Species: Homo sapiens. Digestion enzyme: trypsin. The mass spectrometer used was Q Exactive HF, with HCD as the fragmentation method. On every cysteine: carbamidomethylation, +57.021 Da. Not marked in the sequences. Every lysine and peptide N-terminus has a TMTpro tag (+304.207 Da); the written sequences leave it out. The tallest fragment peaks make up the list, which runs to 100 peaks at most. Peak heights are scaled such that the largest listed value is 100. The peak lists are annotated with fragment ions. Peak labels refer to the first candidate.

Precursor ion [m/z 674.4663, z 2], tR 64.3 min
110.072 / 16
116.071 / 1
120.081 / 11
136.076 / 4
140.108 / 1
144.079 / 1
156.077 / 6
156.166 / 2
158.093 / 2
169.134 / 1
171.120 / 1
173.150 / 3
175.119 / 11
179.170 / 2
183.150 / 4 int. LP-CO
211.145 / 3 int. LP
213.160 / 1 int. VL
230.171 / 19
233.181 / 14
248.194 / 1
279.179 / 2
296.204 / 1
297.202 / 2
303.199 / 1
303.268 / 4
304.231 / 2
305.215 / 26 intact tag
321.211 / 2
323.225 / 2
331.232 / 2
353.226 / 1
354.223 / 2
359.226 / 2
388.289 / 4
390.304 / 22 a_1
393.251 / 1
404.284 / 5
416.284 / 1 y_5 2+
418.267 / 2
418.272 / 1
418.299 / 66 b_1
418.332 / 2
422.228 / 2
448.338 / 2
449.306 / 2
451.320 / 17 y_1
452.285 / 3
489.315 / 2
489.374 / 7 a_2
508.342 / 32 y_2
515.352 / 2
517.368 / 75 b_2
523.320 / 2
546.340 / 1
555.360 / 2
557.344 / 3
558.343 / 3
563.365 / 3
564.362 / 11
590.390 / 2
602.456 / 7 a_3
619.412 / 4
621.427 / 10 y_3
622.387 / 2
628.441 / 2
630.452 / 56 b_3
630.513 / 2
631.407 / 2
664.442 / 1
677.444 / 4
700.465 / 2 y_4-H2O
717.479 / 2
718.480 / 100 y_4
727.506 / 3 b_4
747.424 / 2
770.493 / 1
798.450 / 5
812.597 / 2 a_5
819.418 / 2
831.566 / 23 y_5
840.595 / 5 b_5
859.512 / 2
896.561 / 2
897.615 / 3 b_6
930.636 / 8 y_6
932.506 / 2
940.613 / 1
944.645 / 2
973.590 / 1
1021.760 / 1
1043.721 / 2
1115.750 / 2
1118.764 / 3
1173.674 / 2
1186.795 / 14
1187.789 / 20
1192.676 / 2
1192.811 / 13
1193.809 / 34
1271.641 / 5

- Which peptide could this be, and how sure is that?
  1) LVLPLGK: 98%

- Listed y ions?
  y1, y2, y3, y4, y5 and y6.

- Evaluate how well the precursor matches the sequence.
  The calculated value is m/z 674.4646, and the resulting error is +2.5 ppm.

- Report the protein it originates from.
  Coronin-1A (CORO1A, P31146), residues 60 to 66; the same sequence is also encoded elsewhere (other genes: 2).

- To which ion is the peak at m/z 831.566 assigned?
  The peak at m/z 831.566 is y_5: the last 5 residues (LPLGK), charge 1+.